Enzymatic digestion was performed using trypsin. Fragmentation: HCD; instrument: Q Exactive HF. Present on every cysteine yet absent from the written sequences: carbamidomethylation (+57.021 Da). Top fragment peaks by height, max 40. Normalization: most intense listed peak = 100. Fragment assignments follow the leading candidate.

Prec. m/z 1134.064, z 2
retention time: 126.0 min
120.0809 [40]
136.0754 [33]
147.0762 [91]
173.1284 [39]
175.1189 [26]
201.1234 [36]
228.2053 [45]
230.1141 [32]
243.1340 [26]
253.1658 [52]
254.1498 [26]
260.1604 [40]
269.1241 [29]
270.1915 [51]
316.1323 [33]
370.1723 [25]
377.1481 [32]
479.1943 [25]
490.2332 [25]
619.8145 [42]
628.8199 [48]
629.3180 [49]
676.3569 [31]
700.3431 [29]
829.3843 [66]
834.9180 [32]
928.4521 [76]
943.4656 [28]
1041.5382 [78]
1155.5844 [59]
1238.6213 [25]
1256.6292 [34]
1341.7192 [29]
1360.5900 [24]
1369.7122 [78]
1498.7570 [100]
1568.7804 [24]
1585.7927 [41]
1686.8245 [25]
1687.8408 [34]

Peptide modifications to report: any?
No modification to report.

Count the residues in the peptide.
Number of residues: 20.

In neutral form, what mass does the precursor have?
2266.113 Da, obtained as 2 × (m/z − 1.00728).

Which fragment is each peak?
136.0754 is immonium Y, 173.1284 is int(SL-CO), 201.1234 is int(SL), 230.1141 is int(TQ), 243.1340 is int(LE), 253.1658 is b2-NH3, 270.1915 is b2, 316.1323 is int(PSM), 619.8145 is b11-H2O^2, 628.8199 is b11^2, 629.3180 is b11^2 M+1, 676.3569 is b12-H2O^2, 700.3431 is b6, 829.3843 is b7, 834.9180 is b15-H2O^2, 928.4521 is b8, 943.4656 is b17^2, 1041.5382 is b9, 1155.5844 is b10, 1238.6213 is b11-H2O, 1256.6292 is b11, 1341.7192 is a12, 1369.7122 is b12, 1498.7570 is b13, 1585.7927 is b14, 1686.8245 is b15, 1687.8408 is b15 M+1

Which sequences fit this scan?
LRPSMDEVLNTLESTQASLY
Assignment confidence: 99%

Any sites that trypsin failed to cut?
None present.

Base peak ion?
That's b13 at m/z 1498.7570, in other words the first 13 residues (LRPSMDEVLNTLE), charge 1+.

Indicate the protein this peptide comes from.
Interleukin-1 receptor-associated kinase 3 (IRAK3, Q9Y616), residues 432 to 451.